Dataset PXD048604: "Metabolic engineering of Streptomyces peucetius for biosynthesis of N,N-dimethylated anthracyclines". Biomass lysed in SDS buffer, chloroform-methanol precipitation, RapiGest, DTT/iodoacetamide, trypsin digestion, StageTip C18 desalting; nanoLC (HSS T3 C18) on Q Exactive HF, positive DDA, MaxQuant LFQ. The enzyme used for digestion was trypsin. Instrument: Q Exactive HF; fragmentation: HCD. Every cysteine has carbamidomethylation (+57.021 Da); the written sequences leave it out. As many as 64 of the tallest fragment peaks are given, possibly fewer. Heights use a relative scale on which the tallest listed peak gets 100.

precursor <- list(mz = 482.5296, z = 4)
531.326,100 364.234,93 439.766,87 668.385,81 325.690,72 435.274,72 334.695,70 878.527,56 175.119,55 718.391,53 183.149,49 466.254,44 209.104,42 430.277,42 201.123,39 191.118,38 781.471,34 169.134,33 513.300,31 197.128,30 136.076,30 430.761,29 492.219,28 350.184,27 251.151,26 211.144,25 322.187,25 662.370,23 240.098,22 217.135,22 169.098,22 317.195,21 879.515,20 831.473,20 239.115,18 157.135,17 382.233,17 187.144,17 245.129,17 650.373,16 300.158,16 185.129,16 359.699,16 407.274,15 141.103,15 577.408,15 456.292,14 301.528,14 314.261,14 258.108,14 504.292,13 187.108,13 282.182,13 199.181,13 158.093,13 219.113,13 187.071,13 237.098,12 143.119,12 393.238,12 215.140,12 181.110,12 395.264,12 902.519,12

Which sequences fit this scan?
LLHAPADLAFPLHTIAAR [0.99]

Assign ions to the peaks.
531.326 [y5], 364.234 [b3], 439.766 [y8(2+)], 668.385 [y6], 325.690 [y6-18(2+)], 435.274 [b4], 334.695 [y6(2+)], 878.527 [y8], 175.119 [y1], 718.391 [b7], 183.149 [int PL-28], 209.104 [int HA], 430.277 [y4], 191.118 [int AF-28], 781.471 [y7], 513.300 [y9(2+)], 197.128 [int TI-18], 430.761 [y8-18(2+)], 251.151 [int LH], 211.144 [int PL], 322.187 [int LHA], 217.135 [int FP-28], 169.098 [int AP], 317.195 [y3], 831.473 [b8], 239.115 [int HT], 157.135 [int LA-28], 382.233 [y7-18(2+)], 187.144 [int TI-28], 245.129 [int FP], 650.373 [y6-18], 300.158 [int ADL], 185.129 [int LA], 359.699 [b7(2+)], 141.103 [int AP-28], 504.292 [y9-18(2+)], 199.181 [a2], 158.093 [y1-17], 219.113 [int AF], 187.071 [int AD], 215.140 [int TI], 181.110 [int HA-28], 902.519 [b9]

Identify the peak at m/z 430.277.
The peak at m/z 430.277 is assigned to y4, which represents the last 4 residues (IAAR), charge 1+.

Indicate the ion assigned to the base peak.
It is y5 at m/z 531.326: the last 5 residues (TIAAR), charge 1+.